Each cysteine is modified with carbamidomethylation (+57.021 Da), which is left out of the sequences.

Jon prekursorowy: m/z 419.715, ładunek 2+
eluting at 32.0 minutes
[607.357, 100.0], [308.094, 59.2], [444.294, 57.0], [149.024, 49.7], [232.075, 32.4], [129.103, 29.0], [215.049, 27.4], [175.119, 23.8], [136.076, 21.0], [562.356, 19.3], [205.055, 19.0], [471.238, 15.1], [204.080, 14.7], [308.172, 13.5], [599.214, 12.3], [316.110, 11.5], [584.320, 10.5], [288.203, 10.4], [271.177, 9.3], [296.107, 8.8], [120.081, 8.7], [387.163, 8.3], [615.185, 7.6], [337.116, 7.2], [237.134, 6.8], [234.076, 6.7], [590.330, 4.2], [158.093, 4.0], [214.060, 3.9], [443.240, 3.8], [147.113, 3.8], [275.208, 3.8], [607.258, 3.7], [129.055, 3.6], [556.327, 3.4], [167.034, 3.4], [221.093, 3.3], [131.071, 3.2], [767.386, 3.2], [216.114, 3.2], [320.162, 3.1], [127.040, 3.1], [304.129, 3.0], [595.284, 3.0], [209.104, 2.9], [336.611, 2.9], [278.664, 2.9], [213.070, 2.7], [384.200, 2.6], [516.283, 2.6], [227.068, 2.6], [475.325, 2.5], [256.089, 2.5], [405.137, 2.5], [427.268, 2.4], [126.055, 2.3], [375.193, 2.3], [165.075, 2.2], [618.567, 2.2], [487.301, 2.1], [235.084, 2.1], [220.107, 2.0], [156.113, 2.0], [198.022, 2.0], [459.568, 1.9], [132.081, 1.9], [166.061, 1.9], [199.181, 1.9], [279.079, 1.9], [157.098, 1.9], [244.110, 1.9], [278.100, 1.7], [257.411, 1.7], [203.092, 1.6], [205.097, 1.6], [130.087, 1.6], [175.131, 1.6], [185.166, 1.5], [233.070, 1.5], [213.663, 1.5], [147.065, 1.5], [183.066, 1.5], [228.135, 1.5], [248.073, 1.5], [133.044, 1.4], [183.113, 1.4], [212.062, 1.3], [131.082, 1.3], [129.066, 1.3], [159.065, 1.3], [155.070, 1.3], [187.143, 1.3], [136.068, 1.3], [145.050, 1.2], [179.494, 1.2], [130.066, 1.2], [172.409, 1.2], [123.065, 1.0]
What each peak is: 175.119: y1 +R | 288.203: y2 +L | 444.294: y4 +GV | 607.357: y5 +Y | 767.386: y6 +C | 384.200: y6++ | 232.075: b2 +AC | 158.093: y1-NH3 | 271.177: y2-NH3 | 427.268: y4-NH3 | 590.330: y5-NH3 | 204.080: a2 | 320.162: internal-YGV | 133.044: immonium C(cam) | 136.076: immonium Y
Possible identities:
#1 ACYGVLR (confidence 0.99)
Calculated mass: 837.4167 Da
Matched intensity: 39%
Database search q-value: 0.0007
Observed mass: 837.415 Da
Probably co-isolated: VHAYIISSLKK, charge 3, m/z 420.26; its peaks: 147.113: y1 | 237.134: b2 | 275.208: y2 | 308.172: b3 | 471.238: b4 | 475.325: y4 | 562.356: y5 | 584.320: b5

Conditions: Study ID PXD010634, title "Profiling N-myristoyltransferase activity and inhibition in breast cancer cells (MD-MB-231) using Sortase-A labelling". organism=Homo sapiens. The sample: strain: MDA-MB-231; material: cell lysate; treatment: IMP-1088 (NMT inhibitor); dose: 100 nM; time: 24 h; medium: low-glucose DMEM with 10% FBS; extract: no SrtA control, biotin peptide enrichment. The proteins were cleaved with trypsin. Instrument: Q Exactive (fragmentation by HCD).